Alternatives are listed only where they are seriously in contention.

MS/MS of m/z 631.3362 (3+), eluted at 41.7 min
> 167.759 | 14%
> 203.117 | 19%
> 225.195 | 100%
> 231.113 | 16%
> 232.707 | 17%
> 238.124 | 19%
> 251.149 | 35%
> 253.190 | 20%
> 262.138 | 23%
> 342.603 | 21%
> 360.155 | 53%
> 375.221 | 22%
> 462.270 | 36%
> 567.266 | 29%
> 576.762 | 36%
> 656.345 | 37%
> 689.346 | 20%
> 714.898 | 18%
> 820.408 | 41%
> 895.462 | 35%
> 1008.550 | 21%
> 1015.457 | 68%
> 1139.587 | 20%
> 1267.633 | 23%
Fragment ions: y2 +DK 262.138, y3 +L 375.221, y14^2+ 820.408, b2 +[Delta:H(2)C(2)]-IL 253.190, b8 895.462, b9 +L 1008.550, b10 +M 1139.587, b11 +Q 1267.633, a2 225.195, int(HL) 251.149
Putative IDs:
1. [Delta:H(2)C(2)]-ILDADRNALMQHLLDK, 30%
Observed mass: 1890.987 Da

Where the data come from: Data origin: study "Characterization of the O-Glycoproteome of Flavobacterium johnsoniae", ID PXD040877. Sample source (organism): Flavobacterium johnsoniae UW101. Recorded for this sample: strain: UW101; material: soluble fraction; extract: SDS-PAGE gel bands, trypsin digest. The proteins had been digested by trypsin. Measurements were performed with Orbitrap Fusion Lumos as the instrument.